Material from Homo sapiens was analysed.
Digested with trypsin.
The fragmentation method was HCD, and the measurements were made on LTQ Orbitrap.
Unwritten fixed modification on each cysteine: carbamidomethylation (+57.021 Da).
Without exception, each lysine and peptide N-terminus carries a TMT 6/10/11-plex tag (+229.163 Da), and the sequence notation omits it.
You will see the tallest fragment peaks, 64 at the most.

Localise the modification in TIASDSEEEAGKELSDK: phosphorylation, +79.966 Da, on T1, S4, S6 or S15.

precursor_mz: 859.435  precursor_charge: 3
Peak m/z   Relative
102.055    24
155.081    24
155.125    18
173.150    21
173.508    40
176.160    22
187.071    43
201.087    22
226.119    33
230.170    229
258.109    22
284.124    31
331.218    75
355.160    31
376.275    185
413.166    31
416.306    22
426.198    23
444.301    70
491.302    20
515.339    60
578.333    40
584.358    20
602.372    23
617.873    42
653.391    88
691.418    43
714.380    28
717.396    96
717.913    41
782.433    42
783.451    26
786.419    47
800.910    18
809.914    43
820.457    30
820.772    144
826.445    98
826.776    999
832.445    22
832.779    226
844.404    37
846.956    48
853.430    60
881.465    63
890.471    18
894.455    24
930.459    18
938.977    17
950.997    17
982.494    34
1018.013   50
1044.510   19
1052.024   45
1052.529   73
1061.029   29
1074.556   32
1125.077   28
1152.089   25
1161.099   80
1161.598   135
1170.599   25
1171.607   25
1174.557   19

The signal assigned to b4 at 602.372, b5 at 717.396 and y12++ at 930.459 is compatible with S6 and not with S4. The observation of b1 at 331.218, b2 at 444.301 and b5 at 717.396 is consistent with S6 and inconsistent with T1. S6 fits y8++ at 653.391, y4 at 691.418 and y11++ at 846.956; the alternative, S15, fails to. Modified at S6: TIASDS(ph)EEEAGKELSDK.

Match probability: 0.99
What each peak is: 102.055 imm E, 201.087 internal EA, 230.170 intact tag, 258.109 internal EAG, 331.218 b1, 376.275 y1, 416.306 a2, 444.301 b2, 491.302 y2, 515.339 b3, 578.333 y3, 584.358 b4-H2O, 602.372 b4, 617.873 y7++, 653.391 y8++, 691.418 y4, 717.396 b5, 717.913 y9++, 782.433 y10++, 786.419 b6-H3PO4, 820.457 y5, 826.776 precursor-H3PO4+++, 846.956 y11++, 853.430 precursor-H2O+++, 881.465 y12-H3PO4++, 894.455 b13-H3PO4++, 930.459 y12++, 938.977 y13-H3PO4++, 950.997 b14-H3PO4++, 982.494 y14-H3PO4++, 1018.013 y15-H3PO4++, 1044.510 b8-H3PO4, 1052.024 b16-H3PO4++, 1052.529 b16-H3PO4++ 13C, 1074.556 y16-H3PO4++